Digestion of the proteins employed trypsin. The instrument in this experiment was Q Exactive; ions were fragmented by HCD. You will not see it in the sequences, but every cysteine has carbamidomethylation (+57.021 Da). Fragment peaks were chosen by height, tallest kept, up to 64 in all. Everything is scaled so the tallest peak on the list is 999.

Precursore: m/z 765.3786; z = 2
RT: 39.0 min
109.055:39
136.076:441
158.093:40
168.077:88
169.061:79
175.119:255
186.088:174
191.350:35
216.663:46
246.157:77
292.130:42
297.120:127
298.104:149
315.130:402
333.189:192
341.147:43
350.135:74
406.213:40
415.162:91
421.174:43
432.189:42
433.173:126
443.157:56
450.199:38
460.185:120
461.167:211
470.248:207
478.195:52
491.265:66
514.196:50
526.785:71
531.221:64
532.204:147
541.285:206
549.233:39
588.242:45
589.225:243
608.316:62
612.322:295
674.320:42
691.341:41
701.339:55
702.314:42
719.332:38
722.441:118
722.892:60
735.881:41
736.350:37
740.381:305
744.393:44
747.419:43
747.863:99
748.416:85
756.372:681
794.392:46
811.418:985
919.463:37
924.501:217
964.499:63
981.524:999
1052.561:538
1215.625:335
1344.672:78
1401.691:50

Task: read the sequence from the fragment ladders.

For precursor m/z 765.3786 and charge 2+: neutral mass 1528.743 Da.

The y series is read from the C-terminus and starts from water plus a proton (19.018):
y1 175.119: +156.101 = R
y2 246.157: +71.038 = A
y3 333.189: +87.032 = S
y4 470.248: +137.059 = H
y5 541.285: +71.037 = A
y6 612.322: +71.037 = A
y7 740.381: +128.059 = Q
y8 811.418: +71.037 = A
y9 924.501: +113.083 = L/I
y10 981.524: +57.023 = G
y11 1052.561: +71.037 = A
y12 1215.625: +163.064 = Y
y13 1344.672: +129.047 = E
y14 1401.691: +57.019 = G
From the final y ion to the whole peptide (MH+): 128.06 = Q

b ladder from the N-terminus, baseline proton = 1.007:
b2 186.088: +185.081 = a gap, perhaps A + N, or G + Q
b3 315.130: +129.042 = E
b4 478.195: +163.065 = Y
b5 549.233: +71.038 = A
b7 719.332: +170.099 = a gap, perhaps A + V, or G + L/I

For the matched peptide, QGEYAGIAQAAHSAR, the calculated mass is 1528.738 Da. Note that the steps do not separate L from I.

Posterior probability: 99%
Annotation: 981.524: y10; 811.418: y8; 756.372: prec-H2O^2; 1052.561: y11; 136.076: imm Y; 315.130: b3; 1215.625: y12; 740.381: y7; 612.322: y6; 175.119: y1; 589.225: b6-NH3; 924.501: y9; 461.167: b4-NH3; 470.248: y4; 541.285: y5; 333.189: y3; 186.088: b2; 298.104: b3-NH3; 532.204: b5-NH3; 297.120: b3-H2O; 460.185: b4-H2O; 168.077: b2-H2O; 169.061: b2-NH3; 1344.672: y13; 246.157: y2; 350.135: int GEY; 526.785: y11^2; 491.265: y10^2; 531.221: b5-H2O; 964.499: y10-NH3; 608.316: y12^2; 478.195: b4; 1401.691: y14; 794.392: y8-NH3; 588.242: b6-H2O; 421.174: int GEYA; 292.130: int YAG; 702.314: b7-NH3; 691.341: a7; 406.213: y8^2; 158.093: a2; 549.233: b5; 450.199: a4; 719.332: b7